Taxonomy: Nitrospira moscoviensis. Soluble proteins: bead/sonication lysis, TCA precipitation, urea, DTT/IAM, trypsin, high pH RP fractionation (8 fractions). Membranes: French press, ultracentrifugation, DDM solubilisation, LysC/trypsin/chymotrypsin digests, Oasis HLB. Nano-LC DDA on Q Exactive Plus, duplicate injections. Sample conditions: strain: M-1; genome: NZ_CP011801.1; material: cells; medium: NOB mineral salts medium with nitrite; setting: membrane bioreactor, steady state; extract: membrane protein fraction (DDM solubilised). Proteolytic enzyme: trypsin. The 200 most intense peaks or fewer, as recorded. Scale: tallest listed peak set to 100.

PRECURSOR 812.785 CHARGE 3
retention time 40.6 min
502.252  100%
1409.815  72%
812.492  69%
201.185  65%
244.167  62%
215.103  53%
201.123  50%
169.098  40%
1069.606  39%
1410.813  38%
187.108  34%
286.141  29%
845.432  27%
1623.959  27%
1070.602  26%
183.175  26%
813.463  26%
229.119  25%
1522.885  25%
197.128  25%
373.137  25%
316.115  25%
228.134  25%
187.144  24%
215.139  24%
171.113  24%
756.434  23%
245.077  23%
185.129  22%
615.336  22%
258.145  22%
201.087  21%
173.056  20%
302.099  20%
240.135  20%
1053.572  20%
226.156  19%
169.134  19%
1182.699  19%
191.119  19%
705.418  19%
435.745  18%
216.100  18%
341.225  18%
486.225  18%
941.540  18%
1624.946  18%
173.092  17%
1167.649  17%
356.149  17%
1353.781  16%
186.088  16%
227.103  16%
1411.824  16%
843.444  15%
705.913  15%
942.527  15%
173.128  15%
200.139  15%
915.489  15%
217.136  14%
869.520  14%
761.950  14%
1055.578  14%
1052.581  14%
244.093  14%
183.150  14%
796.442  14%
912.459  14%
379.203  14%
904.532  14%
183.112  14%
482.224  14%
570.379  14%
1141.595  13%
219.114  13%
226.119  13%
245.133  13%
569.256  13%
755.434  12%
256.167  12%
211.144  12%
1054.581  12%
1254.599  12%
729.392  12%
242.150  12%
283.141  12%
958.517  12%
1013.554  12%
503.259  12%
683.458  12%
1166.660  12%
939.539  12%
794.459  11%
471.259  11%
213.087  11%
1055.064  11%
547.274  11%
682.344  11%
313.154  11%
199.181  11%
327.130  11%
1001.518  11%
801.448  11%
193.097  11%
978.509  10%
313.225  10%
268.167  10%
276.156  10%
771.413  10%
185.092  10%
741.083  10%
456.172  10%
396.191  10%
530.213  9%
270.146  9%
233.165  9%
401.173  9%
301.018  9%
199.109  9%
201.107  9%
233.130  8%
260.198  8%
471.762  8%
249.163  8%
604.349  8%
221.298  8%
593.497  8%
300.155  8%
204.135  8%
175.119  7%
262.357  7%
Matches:
* VDLGDEALTIGGLIQEELGRIPK	0.99
Formula: C107H182N28O36; Calculated monoisotopic mass: 2435.3272 Da; Matched intensity: 30%; Backbone bonds with an ion: 13 of 22; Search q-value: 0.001; Protein match: HlyC/CorC family transporter (NITMOv2_2300, A0A0K2GCM9); Protein positions: 358-380; Species: Nitrospira moscoviensis; Precursor neutral mass: 2435.333 Da; Residues whose order the peaks leave open: V1-D2, G4-E6, A7-L8, G19-I21, P22-K23
Peak assignments:
ion	m/z
a(2)+	187.108
b(2)+	215.103
y(2)-H2O+	226.156
int IGG	228.134
y(2)+	244.167
int DLG	286.141
int ELG	300.155
int GDE	302.099
int DEA	316.115
int GDEA	373.137
b(5)-H2O+	482.224
y(5)+	570.379
y(6)+	683.458
y(13)++	705.418
y(13)++ iso1	705.913
y(14)++	761.950
y(17)++	904.532
y(8)+	941.540
y(9)-NH3+	1052.581
y(20)++	1055.064
y(9)+	1069.606
y(9)+ iso1	1070.602
b(12)+	1141.595
y(10)+	1182.699
y(13)+	1409.815
y(13)+ iso1	1410.813
y(13)+ iso2	1411.824
y(14)+	1522.885
y(15)+	1623.959